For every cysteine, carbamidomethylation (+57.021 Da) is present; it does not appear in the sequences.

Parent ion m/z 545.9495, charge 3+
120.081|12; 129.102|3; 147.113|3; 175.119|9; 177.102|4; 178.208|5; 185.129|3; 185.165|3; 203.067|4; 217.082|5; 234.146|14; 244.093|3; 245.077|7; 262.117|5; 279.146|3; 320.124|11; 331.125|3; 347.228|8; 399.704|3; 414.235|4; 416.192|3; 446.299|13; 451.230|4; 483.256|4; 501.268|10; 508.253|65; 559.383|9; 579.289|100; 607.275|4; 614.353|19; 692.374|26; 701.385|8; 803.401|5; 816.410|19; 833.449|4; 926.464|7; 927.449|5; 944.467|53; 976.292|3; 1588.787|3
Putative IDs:
- KGDISISDQLAGFER [0.99]
PTMs: none
Elemental formula: C70H114N20O25
Calculated mass: 1634.8264 Da
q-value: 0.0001
Protein: mRNA export factor GLE1 (LOC113505021, A0A7E5WRT8)
Location: 23-37
Residues whose order the peaks leave open: K1-I4, F13-E14
Peak identities: imm F 120.081; y1 175.119; int(LA) 185.129; int(SD) 203.067; int(DQ) 244.093; int(SDQ) 331.125; b8-H2O^2+ 399.704; b4 414.235; y3 451.230; b5-H2O 483.256; b5 501.268; y4 508.253; y5 579.289; b6 614.353; y6 692.374; b7 701.385; y7-NH3 803.401; b8 816.410; b9-H2O 926.464; b9-NH3 927.449; b9 944.467

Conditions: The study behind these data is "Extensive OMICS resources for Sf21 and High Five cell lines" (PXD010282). Species listed for the study: Spodoptera frugiperda and Trichoplusia ni. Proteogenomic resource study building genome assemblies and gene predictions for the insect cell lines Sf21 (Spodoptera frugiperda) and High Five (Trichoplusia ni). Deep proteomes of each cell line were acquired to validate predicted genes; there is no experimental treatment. Sample conditions: strain: High Five; material: cells; extract: tryptic peptides, high pH reversed-phase prefractionated; method: MaxQuant Andromeda peak list, HCD FTMS. For digestion, trypsin was used. Where isotope peaks gave a fragment's charge, it was converted to its singly charged m/z.